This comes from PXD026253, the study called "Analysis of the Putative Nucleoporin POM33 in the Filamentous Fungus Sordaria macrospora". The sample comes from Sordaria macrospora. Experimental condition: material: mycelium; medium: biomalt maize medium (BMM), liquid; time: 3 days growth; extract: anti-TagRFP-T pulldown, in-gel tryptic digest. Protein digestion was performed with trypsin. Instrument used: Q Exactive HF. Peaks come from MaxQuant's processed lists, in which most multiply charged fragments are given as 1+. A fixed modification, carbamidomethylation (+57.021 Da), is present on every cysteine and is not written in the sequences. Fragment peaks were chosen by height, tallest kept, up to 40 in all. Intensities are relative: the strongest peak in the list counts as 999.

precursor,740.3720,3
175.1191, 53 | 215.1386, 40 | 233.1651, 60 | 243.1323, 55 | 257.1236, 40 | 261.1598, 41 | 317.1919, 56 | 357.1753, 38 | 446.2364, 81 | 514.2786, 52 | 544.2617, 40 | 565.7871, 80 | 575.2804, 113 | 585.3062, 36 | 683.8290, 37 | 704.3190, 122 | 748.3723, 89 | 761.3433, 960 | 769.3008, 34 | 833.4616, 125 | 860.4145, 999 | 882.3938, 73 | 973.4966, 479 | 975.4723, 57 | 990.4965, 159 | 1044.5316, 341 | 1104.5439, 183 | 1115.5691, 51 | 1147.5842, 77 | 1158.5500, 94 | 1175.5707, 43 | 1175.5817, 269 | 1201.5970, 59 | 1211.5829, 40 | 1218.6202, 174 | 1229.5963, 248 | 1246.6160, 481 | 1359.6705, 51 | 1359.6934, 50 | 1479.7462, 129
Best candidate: RKNDAYLENAAIVGEEEAAR - 0.99
Modified residues: none
Chemical formula: C93H151N29O34
Mass error: -1.6 ppm
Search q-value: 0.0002
Protein: Amino acid permease/ SLC12A domain-containing protein (SMACR_09625, A0A8S8ZFP5)
Protein positions: 26-45
Species: Sordaria macrospora
Measured neutral mass: 2218.094 Da
Labelled peaks:
860.4145  y8
761.3433  y7
1246.6160  b11
973.4966  y9
1044.5316  y10
1175.5817  b10
1104.5439  b9
1218.6202  a11
990.4965  b8
704.3190  y6
575.2804  y5
1158.5500  b10-NH3
748.3723  b6
446.2364  y4
1147.5842  a10
317.1919  y3
243.1323  internal LE
175.1191  y1
514.2786  b4
1115.5691  y11
1359.6934  b12
257.1236  internal NAA
215.1386  internal LE-CO
544.2617  b9-NH3++
357.1753  internal LEN
585.3062  b5